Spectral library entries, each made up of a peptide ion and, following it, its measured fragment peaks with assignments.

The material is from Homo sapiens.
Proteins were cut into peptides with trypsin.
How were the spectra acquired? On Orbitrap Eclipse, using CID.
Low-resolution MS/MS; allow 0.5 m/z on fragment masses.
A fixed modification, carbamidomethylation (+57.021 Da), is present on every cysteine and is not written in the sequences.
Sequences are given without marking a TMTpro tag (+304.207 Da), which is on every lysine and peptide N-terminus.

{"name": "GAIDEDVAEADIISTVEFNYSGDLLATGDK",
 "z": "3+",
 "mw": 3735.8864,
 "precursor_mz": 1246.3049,
 "peaks": [[1904.97, 22, "b16 iso1"], [1903.95, 19, "b16"], [1887.14, 16], [1885.92, 17], [1834.92, 8, "y14 iso1"], [1833.87, 11, "y14"], [1804.82, 10], [1786.83, 10], [1705.91, 12, "y13 iso1"], [1704.87, 13, "y13"], [1687.17, 9], [1618.75, 15], [1617.88, 49, "b13 iso1"], [1616.85, 84, "b13"], [1558.98, 22], [1558.07, 54, "b27^2"], [1554.73, 9], [1512.25, 8], [1508.49, 9], [1507.43, 35, "b26^2"], [1505.79, 11], [1504.85, 24, "b12 iso1"], [1503.74, 49, "b12"], [1498.71, 15], [1472.70, 15], [1472.04, 18, "b25^2"], [1463.98, 14], [1463.00, 9], [1455.70, 9], [1454.00, 8], [1445.06, 12], [1443.78, 27, "y11"], [1442.83, 10], [1439.41, 11], [1416.37, 11], [1415.42, 28, "b24^2"], [1406.52, 9], [1397.84, 12], [1394.33, 9], [1393.55, 33], [1390.72, 18, "b11"], [1372.80, 13], [1365.62, 14], [1359.52, 9], [1327.57, 9], [1326.53, 25], [1321.29, 25], [1306.73, 10], [1291.91, 12], [1281.74, 11, "y10 iso1"], [1280.69, 21, "y10"], [1276.76, 14], [1275.54, 22], [1262.86, 9], [1228.89, 26], [1226.18, 14], [1220.11, 13, "b20-H2O^2"], [1217.81, 13], [1214.40, 11], [1213.53, 20], [1211.55, 20], [1209.93, 8], [1208.86, 10], [1204.73, 23, "b9"], [1196.62, 9], [1195.00, 20], [1193.74, 31, "y9"], [1188.41, 11], [1184.16, 8], [1175.58, 8], [1136.86, 14], [1119.78, 9], [1118.42, 10], [1090.68, 11, "b18^2"], [1075.63, 29, "b8"], [1023.57, 8], [1021.59, 12, "y7"], [1019.55, 9], [1004.50, 26, "b7"], [944.62, 13], [943.74, 71, "b16-H2O^2"], [910.58, 14], [908.54, 40, "y6"], [905.49, 12, "b6"], [884.88, 8], [810.07, 8], [809.12, 45, "b13^2"], [796.46, 17, "y5 iso1"], [795.46, 100, "y5"], [777.55, 10], [752.37, 18], [725.47, 12, "y4 iso1"], [724.39, 58, "y4"], [657.25, 17], [624.41, 16, "y3 iso1"], [623.36, 36, "y3"], [602.56, 9], [566.39, 12, "y2"], [538.44, 8], [451.27, 13, "y1"]]}
Assignment confidence: secure, 99%

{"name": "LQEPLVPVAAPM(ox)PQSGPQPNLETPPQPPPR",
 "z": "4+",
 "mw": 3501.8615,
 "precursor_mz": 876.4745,
 "peaks": [[1732.79, 5], [1359.37, 4], [1358.41, 4, "b23^2"], [1343.73, 4], [1342.74, 4, "y12"], [1323.80, 13, "b10 iso1"], [1322.76, 16, "b10"], [1261.75, 26], [1261.10, 39], [1260.46, 99, "y24^2"], [1252.78, 5, "b9 iso1"], [1251.80, 12, "b9"], [1180.76, 5, "b8"], [1179.56, 5], [1178.53, 6], [1177.52, 9], [1163.32, 4], [1162.41, 9, "y22^2"], [1127.70, 11], [1126.80, 18, "y21^2"], [1093.07, 7], [1092.11, 34], [1091.35, 65, "y20^2"], [1089.33, 6], [1083.10, 4], [1028.25, 5], [1020.41, 4], [1019.52, 6, "y9 iso1"], [1018.52, 8, "y9"], [1008.11, 4], [986.61, 16], [985.62, 53, "b6 iso1"], [984.63, 100, "b6"], [983.64, 6], [980.77, 4], [974.52, 4], [970.30, 9], [969.23, 21, "y18^2"], [906.23, 4], [890.55, 7, "y8 iso1"], [889.52, 10, "y8"], [886.54, 7, "b5 iso1"], [885.52, 16, "b5"], [859.52, 6], [858.73, 5], [857.59, 6], [856.68, 6], [855.47, 19], [849.76, 7], [845.38, 9], [844.26, 5], [843.33, 4], [841.71, 6], [840.81, 46], [839.42, 4], [836.05, 4], [834.89, 30], [829.58, 4], [827.13, 4], [822.45, 4], [820.35, 4], [819.16, 5], [816.54, 6], [815.54, 4], [814.20, 4], [813.07, 9, "y15^2"], [790.51, 4], [789.50, 15, "y7 iso1"], [788.45, 29, "y7"], [784.38, 6], [783.18, 4], [751.51, 10], [727.75, 5], [721.82, 8], [697.66, 5], [691.39, 4, "y6"], [676.40, 10, "b3 iso1"], [675.40, 20, "b3"], [672.86, 7], [672.12, 35, "y12^2"], [662.94, 4], [662.05, 19, "b10^2"], [648.34, 4], [637.90, 4], [636.92, 5], [626.57, 14, "b9^2"], [614.32, 4], [583.34, 9], [581.17, 4], [577.09, 4], [546.30, 5, "b2"], [538.35, 4], [493.01, 29, "b6^2"], [467.32, 6, "y4 iso1"], [466.28, 18, "y4"], [451.33, 5], [443.42, 8], [394.88, 13, "y7^2"], [386.93, 8], [339.14, 7]]}
Assignment confidence: secure, 99%

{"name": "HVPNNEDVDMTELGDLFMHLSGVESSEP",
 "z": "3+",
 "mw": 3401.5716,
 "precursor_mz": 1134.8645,
 "peaks": [[1918.62, 5], [1644.69, 6], [1580.28, 7], [1571.05, 5], [1493.64, 12], [1492.86, 35, "b24^2"], [1487.60, 5], [1486.53, 6], [1485.56, 5], [1455.69, 16, "b10"], [1454.81, 11], [1450.14, 6], [1429.28, 63], [1428.37, 100, "b23^2"], [1423.94, 5], [1382.46, 6], [1381.42, 7], [1379.00, 7], [1351.28, 10], [1350.33, 16, "b21^2"], [1333.55, 6], [1309.51, 6], [1307.65, 7], [1306.75, 10, "b20^2 or b9-H2O"], [1283.58, 5], [1278.67, 6], [1267.70, 5], [1265.62, 5], [1264.51, 9], [1263.46, 5], [1257.43, 10], [1233.05, 5], [1231.81, 6], [1219.01, 5], [1175.54, 6], [1172.07, 5], [1167.31, 7], [1118.12, 5], [1117.20, 10], [1109.70, 5], [1107.57, 6], [1104.47, 5], [1103.54, 10], [1102.38, 8], [1100.21, 10], [1099.22, 10], [1097.64, 11], [1096.76, 82, "b27^3"], [1095.92, 6], [1091.32, 49], [1090.60, 48], [1087.62, 9], [1086.70, 6], [1085.60, 7], [1084.72, 9], [1081.55, 7], [1078.68, 7], [1073.19, 7], [1071.42, 7], [1069.59, 10], [1060.48, 6], [1053.63, 5], [1047.80, 9], [1046.46, 9], [1042.71, 12, "b16^2"], [1041.60, 11, "y10"], [1037.65, 5], [1025.14, 9], [1024.35, 5], [1019.02, 6], [1011.53, 8], [1008.57, 5], [1007.57, 5], [1006.48, 9], [1005.51, 9], [995.90, 14, "b24^3 or b6"], [985.76, 12], [957.06, 5], [952.61, 13, "b23^3"], [943.44, 6], [935.19, 5], [929.18, 5], [920.26, 5], [919.50, 6], [912.92, 5], [901.22, 7], [900.12, 10, "b13^2"], [898.89, 5], [890.11, 8], [854.55, 5], [848.46, 5], [845.43, 5], [843.61, 5], [808.52, 7], [777.10, 5], [744.29, 6], [743.62, 16], [728.44, 5], [662.86, 5], [604.94, 5]]}
Assignment confidence: secure, 99%